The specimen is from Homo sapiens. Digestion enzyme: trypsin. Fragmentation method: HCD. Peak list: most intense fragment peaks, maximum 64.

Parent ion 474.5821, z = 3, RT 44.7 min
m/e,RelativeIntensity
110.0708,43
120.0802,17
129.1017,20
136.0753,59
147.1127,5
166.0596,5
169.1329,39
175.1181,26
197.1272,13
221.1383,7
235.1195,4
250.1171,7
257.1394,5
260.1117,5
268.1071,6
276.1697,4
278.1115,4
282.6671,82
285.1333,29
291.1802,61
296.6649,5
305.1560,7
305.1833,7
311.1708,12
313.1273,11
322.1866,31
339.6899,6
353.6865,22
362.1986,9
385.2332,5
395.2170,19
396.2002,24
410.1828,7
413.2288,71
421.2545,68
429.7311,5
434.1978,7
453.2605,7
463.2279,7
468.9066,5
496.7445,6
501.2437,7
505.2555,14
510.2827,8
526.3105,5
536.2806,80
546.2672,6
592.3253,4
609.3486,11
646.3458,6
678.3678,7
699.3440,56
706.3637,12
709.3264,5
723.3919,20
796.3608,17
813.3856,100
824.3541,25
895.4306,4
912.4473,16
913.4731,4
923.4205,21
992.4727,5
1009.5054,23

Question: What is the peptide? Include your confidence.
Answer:
* KFHPVNYDVFR	99%

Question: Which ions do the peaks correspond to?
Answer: 175.1181 is y1, 322.1866 is y2, 421.2545 is y3, 536.2806 is y4, 699.3440 is y5, 813.3856 is y6, 912.4473 is y7, 1009.5054 is y8, 505.2555 is y8 2+, 276.1697 is b2, 413.2288 is b3, 510.2827 is b4, 609.3486 is b5, 723.3919 is b6, 362.1986 is b6 2+, 501.2437 is b8 2+, 305.1560 is y2-NH3, 796.3608 is y6-NH3, 895.4306 is y7-NH3, 992.4727 is y8-NH3, 496.7445 is y8-NH3 2+, 395.2170 is b3-H2O, 396.2002 is b3-NH3, 592.3253 is b5-NH3, 296.6649 is b5-NH3 2+, 706.3637 is b6-NH3, 353.6865 is b6-NH3 2+, 385.2332 is a3, 468.9066 is precursor-NH3 3+, 169.1329 is int PV-CO, 197.1272 is int PV, 235.1195 is int HP, 250.1171 is int NY-CO, 257.1394 is int FH-CO, 278.1115 is int NY, 285.1333 is int FH, 311.1708 is int PVN, 110.0708 is immonium H, 120.0802 is immonium F, 136.0753 is immonium Y

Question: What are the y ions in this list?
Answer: y1, y2, y3, y4, y5, y6, y7 and y8.

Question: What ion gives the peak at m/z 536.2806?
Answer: It is y4 at m/z 536.2806: the last 4 residues (DVFR), charge 1+.